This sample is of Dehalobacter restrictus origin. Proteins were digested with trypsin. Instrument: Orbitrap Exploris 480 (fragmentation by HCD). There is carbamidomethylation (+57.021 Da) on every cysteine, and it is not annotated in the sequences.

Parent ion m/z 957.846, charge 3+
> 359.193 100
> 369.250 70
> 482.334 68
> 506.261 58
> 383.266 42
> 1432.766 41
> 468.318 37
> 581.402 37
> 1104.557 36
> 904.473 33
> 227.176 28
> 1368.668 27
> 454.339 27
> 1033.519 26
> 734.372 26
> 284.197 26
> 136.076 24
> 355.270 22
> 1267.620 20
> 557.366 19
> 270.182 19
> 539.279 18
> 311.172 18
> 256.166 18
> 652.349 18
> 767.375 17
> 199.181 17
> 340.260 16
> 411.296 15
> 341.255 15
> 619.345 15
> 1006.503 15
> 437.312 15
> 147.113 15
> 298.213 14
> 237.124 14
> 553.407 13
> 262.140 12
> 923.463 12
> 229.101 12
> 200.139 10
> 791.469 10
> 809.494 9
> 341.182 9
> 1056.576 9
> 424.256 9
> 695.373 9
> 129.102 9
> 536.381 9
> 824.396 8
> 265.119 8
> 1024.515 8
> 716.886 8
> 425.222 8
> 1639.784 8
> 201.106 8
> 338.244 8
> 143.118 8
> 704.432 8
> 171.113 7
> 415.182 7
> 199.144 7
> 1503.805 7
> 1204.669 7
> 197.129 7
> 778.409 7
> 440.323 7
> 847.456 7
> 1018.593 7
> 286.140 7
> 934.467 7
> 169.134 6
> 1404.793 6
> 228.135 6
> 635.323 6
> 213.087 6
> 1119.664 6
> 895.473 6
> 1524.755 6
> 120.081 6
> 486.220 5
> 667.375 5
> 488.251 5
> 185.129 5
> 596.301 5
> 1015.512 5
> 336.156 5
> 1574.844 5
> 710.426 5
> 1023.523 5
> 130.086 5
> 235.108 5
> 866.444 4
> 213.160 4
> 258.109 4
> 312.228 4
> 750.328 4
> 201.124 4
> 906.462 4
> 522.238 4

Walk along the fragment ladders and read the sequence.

Given a precursor m/z of 957.846 and a charge of 3+, the neutral mass equals 2870.516 Da.

y series (read from the C-terminus; start 19.018, water plus a proton):
y1 147.113: +128.095 = K
y2 262.140: +115.027 = D
y3 359.193: +97.053 = P
y4 506.261: +147.068 = F
y5 619.345: +113.084 = L/I
y6 734.372: +115.027 = D
y7 847.456: +113.084 = L/I
y8 904.473: +57.017 = G
y9 1033.519: +129.046 = E
y10 1104.557: +71.038 = A
y11 1267.620: +163.063 = Y
y12 1368.668: +101.048 = T
y 1524.755: +156.087 = perhaps R, or G + V (order unknown)
y 1639.784: +115.029 = D
Gap between the last y ion and the whole peptide (MH+): 1231.74 = an unassigned stretch

b series read N-terminus first; origin at a proton (1.007):
b2 171.113: +170.106 = perhaps A + V, or G + L/I (order unknown)
b3 284.197: +113.084 = L/I
b4 383.266: +99.069 = V
b5 482.334: +99.068 = V
b6 581.402: +99.068 = V
b8 809.494: +228.092 = perhaps D + L/I, or E + V, or M + P, or N + N (order unknown)
b 1119.664: +310.170 = an unassigned stretch
b 1404.793: +285.129 = perhaps E + R, or V + W (order unknown)

From b 1119.664, y 1639.784 and the neutral mass: 113.08 = L/I
From b 1404.793, y 1524.755 and the neutral mass: 57.02 = G
From b 1404.793, y 1368.668 and the neutral mass: 99.07 = V

Sequence with mass gaps: {170.106}LVVV{228.092}{310.170}LDGVTYAEGLDLFPDK. Mass does not tell L from I, so L stands for either.

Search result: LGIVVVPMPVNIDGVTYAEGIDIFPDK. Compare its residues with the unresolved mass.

The gap of 170.106 is LG, calculated 170.106.
The gap of 228.092 is PM, calculated 228.093.
The gap of 310.170 is PVN, calculated 310.164.
The peptide's calculated mass is 2870.514 Da.

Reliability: 0.99
Matched peaks:
120.08	immonium F
129.10	y1-H2O+
130.09	y1-NH3+
136.08	immonium Y
143.12	a2+
147.11	y1+
169.13	int VP-CO
171.11	b2+
197.13	int VP
199.14	int VV
200.14	int NI-CO
201.11	int PM-CO
201.12	int VT
213.09	int PD
213.16	int IV
228.14	int NI
229.10	int PM
235.11	int YA
237.12	int TY-CO
258.11	int AEG
262.14	y2+
265.12	int TY
270.18	int GIV
284.20	b3+
286.14	int IDG
298.21	int VVV
311.17	int PVN
312.23	int IVV
336.16	int TYA
341.18	y3-H2O+
355.27	a4+
359.19	y3+
369.25	int GIVV
383.27	b4+
411.30	int IVVV
415.18	int EGID
424.26	int PVNI
425.22	int VPMP
454.34	a5+
482.33	b5+
488.25	y4-H2O+
506.26	y4+
539.28	int PVNID
553.41	a6+
581.40	b6+
596.30	int PVNIDG
619.35	y5+
652.35	int PMPVNI
734.37	y6+
809.49	b8+
847.46	y7+
904.47	y8+
1015.51	y9-H2O+
1033.52	y9+
1104.56	y10+
1119.66	b11+
1267.62	y11+
1368.67	y12+
1404.79	b14+
1524.76	y14+
1639.78	y15+